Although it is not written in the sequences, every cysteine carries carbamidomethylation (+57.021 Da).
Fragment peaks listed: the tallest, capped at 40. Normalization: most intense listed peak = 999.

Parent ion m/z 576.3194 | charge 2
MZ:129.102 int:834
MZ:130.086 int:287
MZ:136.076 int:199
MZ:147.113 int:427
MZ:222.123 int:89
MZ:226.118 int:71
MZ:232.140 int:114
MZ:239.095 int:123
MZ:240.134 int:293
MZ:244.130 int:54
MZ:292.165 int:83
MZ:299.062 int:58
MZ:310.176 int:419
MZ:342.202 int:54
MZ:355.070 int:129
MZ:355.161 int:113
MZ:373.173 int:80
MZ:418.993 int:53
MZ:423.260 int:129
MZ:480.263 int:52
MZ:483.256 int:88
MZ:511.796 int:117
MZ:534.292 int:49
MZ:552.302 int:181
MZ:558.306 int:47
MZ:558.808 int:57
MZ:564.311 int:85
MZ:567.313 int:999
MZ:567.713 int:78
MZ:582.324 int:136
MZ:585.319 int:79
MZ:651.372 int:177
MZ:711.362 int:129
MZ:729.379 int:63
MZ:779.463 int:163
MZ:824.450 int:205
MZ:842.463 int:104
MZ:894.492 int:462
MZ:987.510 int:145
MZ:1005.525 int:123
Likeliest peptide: EKDKVEIYK [very high]
Molecular formula: C52H86N12O17 | Calculated mass: 1150.6234 Da | Cleavages seen: 8 of 8 | Protein: Exosome complex component CSL4 (EXOSC1, Q9Y3B2) | Protein positions: 112-120 | Species: Homo sapiens
Matched peaks: 147.11 = y1 | 310.18 = y2 | 423.26 = y3 | 552.30 = y4 | 651.37 = y5 | 779.46 = y6 | 894.49 = y7 | 511.80 = y8^2+ | 373.17 = b3 | 729.38 = b6 | 842.46 = b7 | 1005.53 = b8 | 129.10 = y1-18 | 130.09 = y1-17 | 292.17 = y2-18 | 534.29 = y4-18 | 240.13 = b2-18 | 355.16 = b3-18 | 483.26 = b4-18 | 582.32 = b5-18 | 711.36 = b6-18 | 824.45 = b7-18 | 987.51 = b8-18 | 567.31 = precursor-18^2+ | 244.13 = KD internal | 342.20 = VEI internal | 136.08 = immonium Y

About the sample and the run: Organism: Homo sapiens. Fragmentation = HCD.